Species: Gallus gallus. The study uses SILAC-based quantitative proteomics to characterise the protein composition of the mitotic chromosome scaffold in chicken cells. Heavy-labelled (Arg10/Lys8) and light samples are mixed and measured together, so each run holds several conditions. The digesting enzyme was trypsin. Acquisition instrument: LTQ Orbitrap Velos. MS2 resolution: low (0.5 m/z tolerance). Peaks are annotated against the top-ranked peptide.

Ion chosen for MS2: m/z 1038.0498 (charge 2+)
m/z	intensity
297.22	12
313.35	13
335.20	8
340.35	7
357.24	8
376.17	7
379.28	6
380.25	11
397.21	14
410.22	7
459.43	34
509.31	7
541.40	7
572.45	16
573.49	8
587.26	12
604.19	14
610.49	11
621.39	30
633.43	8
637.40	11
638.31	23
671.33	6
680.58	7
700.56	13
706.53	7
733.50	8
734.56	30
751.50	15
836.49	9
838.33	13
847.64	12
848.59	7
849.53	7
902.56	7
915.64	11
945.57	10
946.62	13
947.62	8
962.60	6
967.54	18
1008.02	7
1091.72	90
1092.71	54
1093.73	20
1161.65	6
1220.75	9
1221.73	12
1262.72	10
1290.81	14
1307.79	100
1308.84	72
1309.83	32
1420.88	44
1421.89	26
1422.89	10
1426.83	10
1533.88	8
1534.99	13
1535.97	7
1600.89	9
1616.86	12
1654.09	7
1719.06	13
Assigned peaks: 459.43 y4; 572.45 y5; 700.56 y6; 847.64 y7; 1091.72 y9; 1220.75 y10; 1307.79 y11; 1420.88 y12; 1533.88 y13; 1719.06 y15; 357.24 b3; 1616.86 b14; 1290.81 y11-NH3; 340.35 b3-NH3; 397.21 b4-NH3; 637.40 b6-H2O; 638.31 b6-NH3; 751.50 b7-NH3; 967.54 b9-NH3; 573.49 y5 isotope; 848.59 y7 isotope; 1092.71 y9 isotope; 1308.84 y11 isotope; 1421.89 y12 isotope
What it could be:
* NNQGQLISEPFFQLPSKK, near certain, 99%
PTMs: none
Chemical formula: C94H147N25O28
Theoretical neutral mass: 2074.0847 Da
Precursor mass error: +0.1 ppm
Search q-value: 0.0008
From protein: Protein polybromo-1 (PBRM1, Q90941)
Location: 396-413